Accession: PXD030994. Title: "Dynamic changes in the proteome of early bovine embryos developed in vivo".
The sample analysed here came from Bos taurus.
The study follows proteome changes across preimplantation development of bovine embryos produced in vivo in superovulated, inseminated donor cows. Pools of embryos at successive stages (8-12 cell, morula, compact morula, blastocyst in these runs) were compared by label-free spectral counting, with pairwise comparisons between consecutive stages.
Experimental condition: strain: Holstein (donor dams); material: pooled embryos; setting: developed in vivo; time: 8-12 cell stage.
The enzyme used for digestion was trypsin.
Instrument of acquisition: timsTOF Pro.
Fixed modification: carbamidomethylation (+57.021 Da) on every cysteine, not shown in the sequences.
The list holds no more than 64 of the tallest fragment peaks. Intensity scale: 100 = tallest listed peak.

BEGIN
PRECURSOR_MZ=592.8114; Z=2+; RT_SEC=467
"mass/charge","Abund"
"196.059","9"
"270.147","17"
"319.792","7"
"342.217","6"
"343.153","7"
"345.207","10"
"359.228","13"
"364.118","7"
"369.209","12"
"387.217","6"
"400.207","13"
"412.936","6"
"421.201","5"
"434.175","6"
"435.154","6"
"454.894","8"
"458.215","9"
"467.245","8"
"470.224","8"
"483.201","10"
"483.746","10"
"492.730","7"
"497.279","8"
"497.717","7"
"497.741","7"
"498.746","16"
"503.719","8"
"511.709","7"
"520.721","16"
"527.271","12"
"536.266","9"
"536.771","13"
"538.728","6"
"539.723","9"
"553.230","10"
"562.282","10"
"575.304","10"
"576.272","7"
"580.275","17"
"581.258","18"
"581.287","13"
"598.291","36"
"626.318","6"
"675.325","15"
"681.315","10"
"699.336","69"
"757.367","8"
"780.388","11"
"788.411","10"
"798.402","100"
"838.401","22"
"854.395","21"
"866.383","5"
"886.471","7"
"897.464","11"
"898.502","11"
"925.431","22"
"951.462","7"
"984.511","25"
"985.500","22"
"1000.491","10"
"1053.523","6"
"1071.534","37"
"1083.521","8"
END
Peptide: LSSVVTQHDAK, 99%
Molecular formula: C50H85N15O18
Calculated monoisotopic mass: 1183.6197 Da
Mass error: -9.7 ppm
Explained intensity: 49%
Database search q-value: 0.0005
Peak annotations: 270.147 [b3-H2O+] | 359.228 [a4+] | 369.209 [b4-H2O+] | 387.217 [b4+] | 470.224 [y4+] | 483.746 [y9-H2O++] | 527.271 [y10-H2O++] | 536.266 [y10++] | 580.275 [y5-H2O+] | 581.258 [y5-NH3+] | 598.291 [y5+] | 681.315 [y6-H2O+] | 699.336 [y6+] | 780.388 [y7-H2O+] | 798.402 [y7+] | 897.464 [y8+] | 984.511 [y9+] | 1053.523 [y10-H2O+] | 1071.534 [y10+]